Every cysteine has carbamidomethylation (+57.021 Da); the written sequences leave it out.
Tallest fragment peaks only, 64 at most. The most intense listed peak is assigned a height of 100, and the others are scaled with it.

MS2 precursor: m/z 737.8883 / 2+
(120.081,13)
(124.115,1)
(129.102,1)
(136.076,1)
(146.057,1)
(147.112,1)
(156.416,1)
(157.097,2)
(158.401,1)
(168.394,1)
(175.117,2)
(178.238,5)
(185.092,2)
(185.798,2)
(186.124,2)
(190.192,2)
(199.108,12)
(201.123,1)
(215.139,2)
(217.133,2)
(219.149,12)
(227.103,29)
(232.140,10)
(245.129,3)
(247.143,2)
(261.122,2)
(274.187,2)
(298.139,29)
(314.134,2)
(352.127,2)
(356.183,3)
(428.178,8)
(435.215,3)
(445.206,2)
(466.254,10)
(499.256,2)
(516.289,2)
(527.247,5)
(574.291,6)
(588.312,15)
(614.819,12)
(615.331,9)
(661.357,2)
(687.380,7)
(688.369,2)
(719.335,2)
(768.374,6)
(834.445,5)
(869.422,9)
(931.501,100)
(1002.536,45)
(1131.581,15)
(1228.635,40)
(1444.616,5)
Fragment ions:
175.117  y1+ +R
274.187  y2+ +V
588.312  y5+ +GQE
687.380  y6+ +V
834.445  y7+ +F
931.501  y8+ +P
466.254  y8++
1002.536  y9+ +A
1131.581  y10+ +E
1228.635  y11+ +P
614.819  y11++
247.143  b2+ +VF
219.149  a2+
129.102  internal VG-CO
157.097  internal VG
199.108  internal PE-CO
217.133  internal FP-CO
227.103  internal PE
245.129  internal FP
298.139  internal PEA
445.206  internal FPEA
120.081  imm. F
Call: VFPEAPFVGQEVR (near certain, 99%)
PTMs: none | Mass error: +0.3 ppm | Bonds covered: 9 of 12 | Source protein: Contactin (LOC113500766, A0A7E5WB93) | Location: 489-501 | Observed mass: 1473.762 Da | Stretches of unproven order: V1-F2, G9-E11

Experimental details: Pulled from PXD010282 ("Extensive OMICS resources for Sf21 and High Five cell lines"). Species listed for the study: Spodoptera frugiperda and Trichoplusia ni. Sample conditions: strain: High Five; material: cells; extract: tryptic peptides, high pH reversed-phase prefractionated; method: MaxQuant Andromeda peak list, HCD FTMS. The proteins underwent trypsin digestion. These are deconvoluted peaks, so an ion of higher charge, the precursor included, can appear at its 1+ m/z.